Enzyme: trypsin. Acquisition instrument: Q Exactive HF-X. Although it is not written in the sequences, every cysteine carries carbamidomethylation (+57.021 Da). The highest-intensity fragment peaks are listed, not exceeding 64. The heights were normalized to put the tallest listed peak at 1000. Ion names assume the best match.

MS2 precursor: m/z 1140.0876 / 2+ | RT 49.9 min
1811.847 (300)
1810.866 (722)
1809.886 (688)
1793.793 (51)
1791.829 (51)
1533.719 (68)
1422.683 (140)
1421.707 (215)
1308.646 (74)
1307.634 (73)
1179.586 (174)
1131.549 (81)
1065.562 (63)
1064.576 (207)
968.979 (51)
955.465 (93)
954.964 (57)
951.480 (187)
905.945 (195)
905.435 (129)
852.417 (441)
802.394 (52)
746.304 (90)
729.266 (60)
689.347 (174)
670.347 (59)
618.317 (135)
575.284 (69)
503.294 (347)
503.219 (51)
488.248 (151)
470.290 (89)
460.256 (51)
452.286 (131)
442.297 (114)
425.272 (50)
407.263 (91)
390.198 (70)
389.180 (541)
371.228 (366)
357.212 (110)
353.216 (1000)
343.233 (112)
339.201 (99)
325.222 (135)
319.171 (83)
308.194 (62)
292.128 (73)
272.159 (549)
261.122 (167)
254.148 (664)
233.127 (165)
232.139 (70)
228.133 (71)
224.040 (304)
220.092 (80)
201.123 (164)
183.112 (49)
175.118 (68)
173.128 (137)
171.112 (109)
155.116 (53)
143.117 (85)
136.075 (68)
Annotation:
- 175.118: y1 +R
- 232.139: y2 +G
- 319.171: y3 +S
- 503.294: y5 +LA
- 618.317: y6 +D
- 689.347: y7 +A
- 852.417: y8 +Y
- 951.480: y9 +V
- 1064.576: y10 +L
- 1179.586: y11 +D
- 1307.634: y12 +Q
- 1421.707: y13 +N
- 1809.886: y16 +PYQ
- 905.435: y16(2+)
- 954.964: y17(2+) +V
- 171.112: b2 +GI
- 272.159: b3 +T
- 371.228: b4 +V
- 470.290: b5 +V
- 1791.829: y16-18
- 254.148: b3-18
- 353.216: b4-18
- 452.286: b5-18
- 955.465: b9-17
- 143.117: a2
- 343.233: a4
- 442.297: a5
- 1131.549: prec-17(2+)
- 173.128: TV-28 internal
- 183.112: TV-18 internal
- 201.123: TV internal
- 233.127: PY-28 internal
- 261.122: PY internal
- 292.128: YQ internal
- 389.180: PYQ internal
- 488.248: VPYQ internal
- 503.219: PYQN internal
- 746.304: PYQNQD internal
- 136.075: Y immonium
- 905.945: y16(2+) 13C
- 1308.646: y12 13C
Best hit: GITVVPYQNQDLVYADLASGR (almost certain, 99%)
Molecular formula: C101H159N27O33; Calculated monoisotopic mass: 2278.1594 Da; Precursor mass error: +0.6 ppm; Matched intensity: 75%; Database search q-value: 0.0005